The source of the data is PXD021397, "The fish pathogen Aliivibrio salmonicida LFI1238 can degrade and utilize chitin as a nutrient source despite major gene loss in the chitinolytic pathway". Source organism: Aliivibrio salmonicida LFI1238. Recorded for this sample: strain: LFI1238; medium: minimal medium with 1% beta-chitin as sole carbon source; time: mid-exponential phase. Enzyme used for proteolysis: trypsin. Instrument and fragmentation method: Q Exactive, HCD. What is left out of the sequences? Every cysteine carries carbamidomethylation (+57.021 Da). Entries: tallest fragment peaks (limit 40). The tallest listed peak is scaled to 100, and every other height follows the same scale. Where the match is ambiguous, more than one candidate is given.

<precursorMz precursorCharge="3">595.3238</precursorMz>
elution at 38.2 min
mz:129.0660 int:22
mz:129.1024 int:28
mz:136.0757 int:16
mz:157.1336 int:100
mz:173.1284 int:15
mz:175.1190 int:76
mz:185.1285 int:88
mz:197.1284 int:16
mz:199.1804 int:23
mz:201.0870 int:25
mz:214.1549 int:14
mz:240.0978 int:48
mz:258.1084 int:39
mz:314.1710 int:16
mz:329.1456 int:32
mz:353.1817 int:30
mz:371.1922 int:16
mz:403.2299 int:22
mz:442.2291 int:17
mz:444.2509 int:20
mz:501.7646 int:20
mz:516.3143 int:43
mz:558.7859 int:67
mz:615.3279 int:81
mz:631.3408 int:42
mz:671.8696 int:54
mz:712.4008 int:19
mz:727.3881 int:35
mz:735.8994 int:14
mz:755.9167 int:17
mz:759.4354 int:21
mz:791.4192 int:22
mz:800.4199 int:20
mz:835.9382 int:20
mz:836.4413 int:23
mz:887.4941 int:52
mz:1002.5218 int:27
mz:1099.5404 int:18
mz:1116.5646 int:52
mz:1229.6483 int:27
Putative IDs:
* LAEQLLNDGAKDILDR 0.99
PTMs: none | Intensity explained: 89% | Bond coverage: 13 of 15 | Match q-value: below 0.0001 | Protein's organism: Aliivibrio salmonicida
Peaks accounted for:
mz:129.0660 int:22 int GA
mz:129.1024 int:28 ?
mz:136.0757 int:16 ?
mz:157.1336 int:100 a2
mz:173.1284 int:15 ?
mz:175.1190 int:76 y1
mz:185.1285 int:88 b2
mz:197.1284 int:16 ?
mz:199.1804 int:23 ?
mz:201.0870 int:25 int AE
mz:214.1549 int:14 ?
mz:240.0978 int:48 int EQ-H2O
mz:258.1084 int:39 int EQ
mz:314.1710 int:16 b3
mz:329.1456 int:32 int AEQ
mz:353.1817 int:30 int EQL-H2O
mz:371.1922 int:16 int EQL
mz:403.2299 int:22 y3
mz:442.2291 int:17 b4
mz:444.2509 int:20 y8++
mz:501.7646 int:20 y9++
mz:516.3143 int:43 y4
mz:558.7859 int:67 y10++
mz:615.3279 int:81 y11++
mz:631.3408 int:42 y5
mz:671.8696 int:54 y12++
mz:712.4008 int:19 ?
mz:727.3881 int:35 y13-NH3++
mz:735.8994 int:14 y13++
mz:755.9167 int:17 ?
mz:759.4354 int:21 y6
mz:791.4192 int:22 y14-H2O++
mz:800.4199 int:20 y14++
mz:835.9382 int:20 y15++
mz:836.4413 int:23 y15++ M+1
mz:887.4941 int:52 y8
mz:1002.5218 int:27 y9
mz:1099.5404 int:18 y10-NH3
mz:1116.5646 int:52 y10
mz:1229.6483 int:27 y11